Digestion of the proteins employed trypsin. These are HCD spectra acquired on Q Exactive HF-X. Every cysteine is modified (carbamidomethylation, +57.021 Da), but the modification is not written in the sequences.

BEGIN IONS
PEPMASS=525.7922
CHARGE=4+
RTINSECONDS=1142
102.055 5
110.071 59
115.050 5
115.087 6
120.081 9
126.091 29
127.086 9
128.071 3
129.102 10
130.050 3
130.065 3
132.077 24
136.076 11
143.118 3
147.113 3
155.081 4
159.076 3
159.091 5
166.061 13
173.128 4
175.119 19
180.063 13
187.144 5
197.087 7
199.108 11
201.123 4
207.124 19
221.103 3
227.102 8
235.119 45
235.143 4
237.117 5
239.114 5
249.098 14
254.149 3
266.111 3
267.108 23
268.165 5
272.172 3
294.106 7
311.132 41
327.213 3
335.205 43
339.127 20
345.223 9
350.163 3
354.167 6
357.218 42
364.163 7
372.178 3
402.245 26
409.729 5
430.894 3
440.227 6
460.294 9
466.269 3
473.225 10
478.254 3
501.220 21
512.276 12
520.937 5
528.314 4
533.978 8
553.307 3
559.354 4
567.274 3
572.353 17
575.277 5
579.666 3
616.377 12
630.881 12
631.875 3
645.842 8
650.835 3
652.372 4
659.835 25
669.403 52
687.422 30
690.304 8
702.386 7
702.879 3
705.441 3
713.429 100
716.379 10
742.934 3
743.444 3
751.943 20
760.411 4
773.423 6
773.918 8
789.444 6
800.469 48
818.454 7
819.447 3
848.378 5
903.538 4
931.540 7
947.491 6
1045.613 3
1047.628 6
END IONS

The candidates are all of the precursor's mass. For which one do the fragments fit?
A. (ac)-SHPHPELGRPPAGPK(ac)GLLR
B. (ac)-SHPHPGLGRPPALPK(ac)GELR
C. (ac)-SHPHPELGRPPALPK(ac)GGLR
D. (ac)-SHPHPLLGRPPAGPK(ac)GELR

Select C ((ac)-SHPHPELGRPPALPK(ac)GGLR). In terms of matched b and y ions, the counts are 14 for A, 9 for B, 20 for C and 9 for D.

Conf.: high
Fragment ions: a1 102.06, imm. H 110.07, internal GG 115.05, imm. K(ac)-NH3 126.09, b1 130.05, imm. K(ac) 143.12, y1 175.12, internal PE-CO 199.11, internal HP-CO 207.12, internal PE 227.10, internal HP 235.12, a2 239.11, b2-H2O 249.10, b2 267.11, internal PK(ac) 268.17, y3-H2O 327.21, y6²⁺ 335.21, y3 345.22, b3 364.16, internal HPH 372.18, y4 402.25, b12³⁺ 440.23, a4 473.23, b4 501.22, y15³⁺ 533.98, internal PELGR 553.31, b10-NH3²⁺ 567.27, y5 572.35, y16³⁺ 579.67, y12²⁺ 630.88, b12-H2O²⁺ 650.84, y6-NH3 652.37, b12²⁺ 659.84, y6 669.40, y13²⁺ 687.42, b13²⁺ 716.38, y14-H2O²⁺ 742.93, y14²⁺ 751.94, y15²⁺ 800.47, y10 1047.63